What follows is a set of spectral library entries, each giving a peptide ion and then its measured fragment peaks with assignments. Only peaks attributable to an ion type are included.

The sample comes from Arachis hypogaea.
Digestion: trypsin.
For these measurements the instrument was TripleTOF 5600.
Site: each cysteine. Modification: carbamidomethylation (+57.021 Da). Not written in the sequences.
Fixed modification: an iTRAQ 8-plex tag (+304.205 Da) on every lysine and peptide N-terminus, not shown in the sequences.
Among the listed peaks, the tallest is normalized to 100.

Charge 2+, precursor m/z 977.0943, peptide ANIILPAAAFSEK
[451.319, 58] [y1]
[490.287, 21] [b2]
[580.354, 17] [y2]
[603.368, 98] [b3]
[716.447, 100] [b4]
[829.540, 80] [b5]
[885.508, 32] [y5]
[968.577, 21] [p-NH3++]
[1124.628, 37] [y8]
[1237.733, 46] [y9]
[1350.818, 24] [y10]
Est. probability: 0.99

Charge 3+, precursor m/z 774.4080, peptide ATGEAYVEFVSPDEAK
[136.076, 29] [immonium Y]
[305.213, 19] [tag ion]
[342.125, 10] [internal PDE]
[376.246, 27] [b1]
[432.237, 21] [y5++]
[451.323, 38] [y1]
[522.342, 16] [y2]
[633.372, 10] [y3-H2O]
[651.400, 21] [y3]
[663.350, 17] [y9++]
[663.368, 15] [b4]
[734.390, 59] [b5]
[766.429, 9] [y4]
[863.471, 45] [y5]
[897.450, 100] [b6]
[950.489, 63] [y6]
[996.529, 22] [b7]
[1049.566, 13] [y7]
[1125.567, 60] [b8]
[1272.624, 17] [b9]
[1458.731, 9] [b11]
Est. probability: 0.99

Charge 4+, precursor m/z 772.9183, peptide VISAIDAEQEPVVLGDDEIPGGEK
[296.198, 15] [internal PVV]
[396.229, 46] [y5++]
[404.280, 49] [b1]
[451.324, 28] [y1]
[517.357, 36] [b2]
[580.361, 10] [y2]
[586.389, 12] [b3-H2O]
[604.399, 14] [b3]
[657.430, 11] [b4-H2O]
[675.432, 38] [b4]
[694.409, 46] [y4]
[788.527, 12] [b5]
[791.453, 100] [y5]
[903.544, 32] [b6]
[974.571, 14] [b7]
[1103.641, 21] [b8]
[1231.662, 11] [b9]
[1360.720, 15] [b10]
Est. probability: 0.99

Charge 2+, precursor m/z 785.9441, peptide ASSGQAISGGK
[305.212, 33] [tag ion]
[376.244, 100] [b1]
[451.318, 26] [y1]
[508.339, 29] [y2]
[532.300, 19] [b3-H2O]
[550.313, 33] [b3]
[652.385, 71] [y4]
[707.400, 19] [a5]
[735.393, 18] [b5]
[765.464, 40] [y5]
[776.956, 47] [p-H2O++]
[777.445, 28] [p-NH3++]
[806.423, 77] [b6]
[919.521, 54] [b7]
[1006.558, 16] [b8]
[1021.607, 31] [y8]
[1108.638, 19] [y9]
[1195.681, 34] [y10]
Est. probability: 0.99